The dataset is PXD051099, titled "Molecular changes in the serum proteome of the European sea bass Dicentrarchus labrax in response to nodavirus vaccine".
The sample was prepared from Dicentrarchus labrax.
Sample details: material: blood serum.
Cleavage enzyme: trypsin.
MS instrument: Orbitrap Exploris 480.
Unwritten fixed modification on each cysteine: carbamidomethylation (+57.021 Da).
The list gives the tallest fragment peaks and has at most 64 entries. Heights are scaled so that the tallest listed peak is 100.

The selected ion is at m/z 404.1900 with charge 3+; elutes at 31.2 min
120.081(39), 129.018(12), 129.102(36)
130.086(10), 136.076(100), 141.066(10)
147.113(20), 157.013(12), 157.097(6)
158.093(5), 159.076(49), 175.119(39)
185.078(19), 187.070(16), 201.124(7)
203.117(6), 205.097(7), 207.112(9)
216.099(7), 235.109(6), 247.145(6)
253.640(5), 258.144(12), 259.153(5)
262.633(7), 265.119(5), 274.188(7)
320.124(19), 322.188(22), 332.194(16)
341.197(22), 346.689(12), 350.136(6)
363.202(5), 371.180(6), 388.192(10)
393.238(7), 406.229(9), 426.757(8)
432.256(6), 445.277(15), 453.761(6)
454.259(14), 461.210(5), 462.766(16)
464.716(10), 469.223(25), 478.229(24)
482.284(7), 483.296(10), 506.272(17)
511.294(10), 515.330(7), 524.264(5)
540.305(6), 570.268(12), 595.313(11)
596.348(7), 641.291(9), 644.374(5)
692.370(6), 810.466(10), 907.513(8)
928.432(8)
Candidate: KYADYTM(+15.99)FR - very high, 99%
Elemental formula: C55H79N13O16S
Monoisotopic mass: 1209.5488 Da
Mass error: -0.6 ppm
Matched intensity: 36%
Bonds covered: 6 of 8
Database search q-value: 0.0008
Measured neutral mass: 1209.548 Da
Residues whose order the peaks leave open: K1-A3
Matched peaks:
120.081  immonium F
136.076  immonium Y
158.093  y1-NH3
175.119  y1
322.188  y2
350.136  internal YAD
363.202  b3
461.210  b4-NH3
469.223  y3
478.229  b4
506.272  y4-CH4SO
570.268  y4
641.291  b5